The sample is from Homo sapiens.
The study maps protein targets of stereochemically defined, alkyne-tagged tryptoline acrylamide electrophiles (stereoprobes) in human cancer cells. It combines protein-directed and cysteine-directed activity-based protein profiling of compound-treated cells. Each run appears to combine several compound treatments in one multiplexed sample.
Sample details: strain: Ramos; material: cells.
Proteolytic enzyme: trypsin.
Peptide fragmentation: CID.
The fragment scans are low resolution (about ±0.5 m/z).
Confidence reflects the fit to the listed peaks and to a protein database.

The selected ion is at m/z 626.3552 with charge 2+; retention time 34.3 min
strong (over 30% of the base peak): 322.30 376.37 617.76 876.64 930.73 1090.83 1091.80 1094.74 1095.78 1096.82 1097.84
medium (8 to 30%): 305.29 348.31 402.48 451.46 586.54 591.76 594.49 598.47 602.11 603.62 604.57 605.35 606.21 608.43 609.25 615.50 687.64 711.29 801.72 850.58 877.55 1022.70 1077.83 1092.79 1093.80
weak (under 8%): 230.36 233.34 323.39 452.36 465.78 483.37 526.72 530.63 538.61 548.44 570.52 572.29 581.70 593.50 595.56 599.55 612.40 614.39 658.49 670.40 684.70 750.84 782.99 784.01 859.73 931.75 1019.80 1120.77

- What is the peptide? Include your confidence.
  [TMTpro]-APITNEFR (prob. 0.98)

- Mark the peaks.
  322.30 -> y2; 451.46 -> y3; 876.64 -> y7; 376.37 -> b1; 586.54 -> b3; 687.64 -> b4; 801.72 -> b5; 930.73 -> b6; 1077.83 -> b7; 305.29 -> y2-17; 548.44 -> y4-17; 348.31 -> a1; 617.76 -> precursor-18^2+; 877.55 -> y7 13C; 931.75 -> b6 13C

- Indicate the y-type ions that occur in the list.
  y2, y3 and y7.